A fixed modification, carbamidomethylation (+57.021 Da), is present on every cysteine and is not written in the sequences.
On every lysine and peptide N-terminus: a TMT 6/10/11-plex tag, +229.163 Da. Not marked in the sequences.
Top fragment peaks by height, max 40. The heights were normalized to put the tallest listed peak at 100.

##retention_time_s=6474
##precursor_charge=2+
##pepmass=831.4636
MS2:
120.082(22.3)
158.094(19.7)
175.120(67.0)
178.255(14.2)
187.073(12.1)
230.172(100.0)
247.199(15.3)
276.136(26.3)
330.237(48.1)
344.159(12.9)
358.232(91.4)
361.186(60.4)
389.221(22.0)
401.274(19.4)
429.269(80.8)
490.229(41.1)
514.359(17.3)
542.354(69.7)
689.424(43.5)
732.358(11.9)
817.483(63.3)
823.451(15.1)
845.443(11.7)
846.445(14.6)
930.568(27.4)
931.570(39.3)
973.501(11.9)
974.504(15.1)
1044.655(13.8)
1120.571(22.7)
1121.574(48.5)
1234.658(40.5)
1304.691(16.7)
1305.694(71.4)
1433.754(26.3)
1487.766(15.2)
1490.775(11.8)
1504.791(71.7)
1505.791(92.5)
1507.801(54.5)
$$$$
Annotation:
m/z 175.12: y1
m/z 361.19: y3
m/z 490.23: y4
m/z 732.36: y6
m/z 845.44: y7
m/z 973.50: y8
m/z 1120.57: y9
m/z 1304.69: y11
m/z 358.23: b1
m/z 429.27: b2
m/z 542.35: b3
m/z 689.42: b4
m/z 817.48: b5
m/z 930.57: b6
m/z 158.09: y1-NH3
m/z 344.16: y3-NH3
m/z 330.24: a1
m/z 401.27: a2
m/z 514.36: a3
m/z 187.07: int(EG)
m/z 276.14: int(FQ)
m/z 389.22: int(LFQ)
m/z 120.08: imm. F
m/z 230.17: tag ion
ID: QALFQLIEEGER [confident]
Modified residues: only the fixed ones
Chemical formula: C71[13C]4H121N18[15N]O23
Theoretical neutral mass: 1660.8987 Da
Bond coverage: 9 of 11
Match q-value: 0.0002
From protein: ABC transporter related (Dhaf_3888, B8FSB6)
Species: Desulfitobacterium hafniense
Neutral mass: 1660.913 Da
Stretches of unproven order: I7-E8, G10-E11

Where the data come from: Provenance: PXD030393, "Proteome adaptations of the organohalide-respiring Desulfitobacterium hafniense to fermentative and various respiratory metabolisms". Sample species: Desulfitobacterium hafniense DCB-2. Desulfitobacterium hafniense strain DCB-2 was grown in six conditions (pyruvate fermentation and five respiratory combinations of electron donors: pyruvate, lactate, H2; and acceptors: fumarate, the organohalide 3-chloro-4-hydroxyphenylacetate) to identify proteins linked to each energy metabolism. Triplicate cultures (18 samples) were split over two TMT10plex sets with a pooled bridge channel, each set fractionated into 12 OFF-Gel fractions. Sample conditions: strain: DCB-2; material: cells; extract: OFF-Gel peptide fraction; fraction: 01. Protease: trypsin. Spectra were recorded on Orbitrap Fusion Lumos using HCD fragmentation.